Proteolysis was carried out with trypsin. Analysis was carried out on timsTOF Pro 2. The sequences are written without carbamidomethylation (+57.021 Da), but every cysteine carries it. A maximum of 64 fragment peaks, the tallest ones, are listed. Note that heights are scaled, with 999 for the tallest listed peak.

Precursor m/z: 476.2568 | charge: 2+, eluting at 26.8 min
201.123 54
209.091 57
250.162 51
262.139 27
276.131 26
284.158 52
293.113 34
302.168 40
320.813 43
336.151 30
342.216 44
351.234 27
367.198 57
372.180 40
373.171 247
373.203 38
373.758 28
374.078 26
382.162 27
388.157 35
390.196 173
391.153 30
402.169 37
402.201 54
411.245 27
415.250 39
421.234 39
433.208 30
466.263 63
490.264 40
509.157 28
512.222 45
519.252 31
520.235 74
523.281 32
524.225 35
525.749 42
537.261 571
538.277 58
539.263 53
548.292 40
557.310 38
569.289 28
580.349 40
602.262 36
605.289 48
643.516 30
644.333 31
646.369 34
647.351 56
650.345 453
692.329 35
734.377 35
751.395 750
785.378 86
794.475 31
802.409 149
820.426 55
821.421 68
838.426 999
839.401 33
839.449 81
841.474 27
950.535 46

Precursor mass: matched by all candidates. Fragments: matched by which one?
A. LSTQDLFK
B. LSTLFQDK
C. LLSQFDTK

B (LSTLFQDK). b and y ions matched in the spectrum: 5 for A, 9 for B and 1 for C.

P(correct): 0.99
Peak annotations:
y2: 262.139
y3: 390.196
y4: 537.261
y5: 650.345
y6: 751.395
y7: 838.426
b2: 201.123
b3: 302.168
b4: 415.250
y3-H2O: 372.180
y3-NH3: 373.171
y4-H2O: 519.252
y4-NH3: 520.235
y6-NH3: 734.377
y6-H2O(2+): 367.198
y7-H2O: 820.426
b3-H2O: 284.158
int. FQ: 276.131
int. TLFQ: 490.264